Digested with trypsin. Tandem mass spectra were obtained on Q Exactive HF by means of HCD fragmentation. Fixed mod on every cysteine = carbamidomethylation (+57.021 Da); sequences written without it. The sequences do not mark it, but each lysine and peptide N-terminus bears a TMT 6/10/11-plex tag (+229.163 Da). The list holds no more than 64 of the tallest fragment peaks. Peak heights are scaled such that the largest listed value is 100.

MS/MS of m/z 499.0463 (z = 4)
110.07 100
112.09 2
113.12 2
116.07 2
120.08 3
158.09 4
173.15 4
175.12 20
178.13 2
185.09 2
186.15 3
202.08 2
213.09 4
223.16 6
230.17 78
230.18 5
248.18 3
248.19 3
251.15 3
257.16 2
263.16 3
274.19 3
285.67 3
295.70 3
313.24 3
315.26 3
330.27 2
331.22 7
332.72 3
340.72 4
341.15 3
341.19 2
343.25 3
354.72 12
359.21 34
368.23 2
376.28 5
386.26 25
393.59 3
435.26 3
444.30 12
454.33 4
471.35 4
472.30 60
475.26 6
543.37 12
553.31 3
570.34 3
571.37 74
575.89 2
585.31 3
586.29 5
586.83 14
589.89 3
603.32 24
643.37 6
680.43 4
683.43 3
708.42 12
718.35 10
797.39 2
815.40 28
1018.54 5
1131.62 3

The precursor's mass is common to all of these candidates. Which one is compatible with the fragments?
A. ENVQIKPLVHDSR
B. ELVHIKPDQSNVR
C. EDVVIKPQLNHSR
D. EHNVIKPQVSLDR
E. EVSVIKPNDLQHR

Option: B; peptide: ELVHIKPDQSNVR. Matched b and y ions per candidate: 2 for A, 15 for B, 2 for C, 2 for D and 3 for E.

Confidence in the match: high, 99%
Interpreted peaks: 175.12 is y1 | 274.19 is y2 | 475.26 is y4 | 603.32 is y5 | 718.35 is y6 | 815.40 is y7 | 586.83 is y8++ | 643.37 is y9++ | 359.21 is b1 | 472.30 is b2 | 571.37 is b3 | 708.42 is b4 | 354.72 is b4++ | 589.89 is b6++ | 393.59 is b6+++ | 158.09 is y1-NH3 | 257.16 is y2-NH3 | 585.31 is y5-H2O | 586.29 is y5-NH3 | 797.39 is y7-H2O | 331.22 is a1 | 444.30 is a2 | 543.37 is a3 | 680.43 is a4 | 185.09 is internal-PD-CO | 202.08 is internal-SN | 213.09 is internal-PD | 223.16 is internal-HI-CO | 251.15 is internal-HI | 341.15 is internal-PDQ | 471.35 is internal-IK | 570.34 is internal-KPD | 683.43 is internal-IKPD | 110.07 is imm. H | 112.09 is imm. R-NH3 | 230.17 is intact tag